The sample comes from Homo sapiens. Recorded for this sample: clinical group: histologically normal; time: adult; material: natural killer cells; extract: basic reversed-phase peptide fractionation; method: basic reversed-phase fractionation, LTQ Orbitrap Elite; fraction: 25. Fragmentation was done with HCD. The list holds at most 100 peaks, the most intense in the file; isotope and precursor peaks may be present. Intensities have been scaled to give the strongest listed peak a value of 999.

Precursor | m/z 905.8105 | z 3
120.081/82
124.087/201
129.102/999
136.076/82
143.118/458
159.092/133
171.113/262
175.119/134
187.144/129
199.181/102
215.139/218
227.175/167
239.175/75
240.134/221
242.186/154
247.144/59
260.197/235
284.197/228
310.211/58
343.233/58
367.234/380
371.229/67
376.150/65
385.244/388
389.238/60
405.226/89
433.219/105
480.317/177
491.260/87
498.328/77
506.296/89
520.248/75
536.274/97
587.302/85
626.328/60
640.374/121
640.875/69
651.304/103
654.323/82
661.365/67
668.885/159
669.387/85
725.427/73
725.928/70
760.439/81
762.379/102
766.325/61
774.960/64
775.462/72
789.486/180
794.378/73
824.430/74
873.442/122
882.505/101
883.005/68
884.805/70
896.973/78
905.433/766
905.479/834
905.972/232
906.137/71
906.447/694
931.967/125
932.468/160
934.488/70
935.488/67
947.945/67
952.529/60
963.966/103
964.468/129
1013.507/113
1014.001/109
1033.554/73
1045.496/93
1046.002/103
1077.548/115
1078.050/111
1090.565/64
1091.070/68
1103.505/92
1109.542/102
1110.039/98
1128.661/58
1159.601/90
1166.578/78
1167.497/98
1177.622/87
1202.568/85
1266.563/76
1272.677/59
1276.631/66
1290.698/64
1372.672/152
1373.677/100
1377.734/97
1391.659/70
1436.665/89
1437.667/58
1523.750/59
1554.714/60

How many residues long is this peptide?
A total of 23 residues.

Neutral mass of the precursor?
2714.410 Da, obtained as 3 × (m/z − 1.00728).

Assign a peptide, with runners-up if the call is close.
  GILTLKYPIEHGIITNWDDM(ox)EKI, probability 99%

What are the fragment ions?
136.076 Y immonium; 143.118 a2; 159.092 W immonium; 171.113 b2; 242.186 y2-H2O; 260.197 y2; 284.197 b3; 343.233 int(TLK); 367.234 b4-H2O; 371.229 y3-H2O; 385.244 b4; 389.238 y3; 480.317 b5-H2O; 498.328 b5; 506.296 int(TLKY); 536.274 y4; 587.302 y5-CH4SO; 651.304 y5; 762.379 y13-CH4SO++; 766.325 y6; 774.960 b14++; 775.462 b14++ M+1; 789.486 b7; 794.378 y13++; 882.505 b16++; 883.005 b16++ M+1; 931.967 y16-CH4SO++; 932.468 y16-CH4SO++ M+1; 963.966 y16++; 964.468 y16++ M+1; 1045.496 y17++; 1046.002 y17++ M+1; 1077.548 y18-CH4SO++; 1078.050 y18-CH4SO++ M+1; 1090.565 b19++; 1091.070 b19++ M+1; 1103.505 y9-CH4SO; 1109.542 y18++; 1110.039 y18++ M+1; 1128.661 b10; 1167.497 y9; 1523.750 y13-CH4SO

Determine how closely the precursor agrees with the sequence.
Compared with the calculated m/z (905.8069), the error amounts to +3.9 ppm.

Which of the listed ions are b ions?
b2, b3, b4, b5, b7, b10, b14, b16 and b19.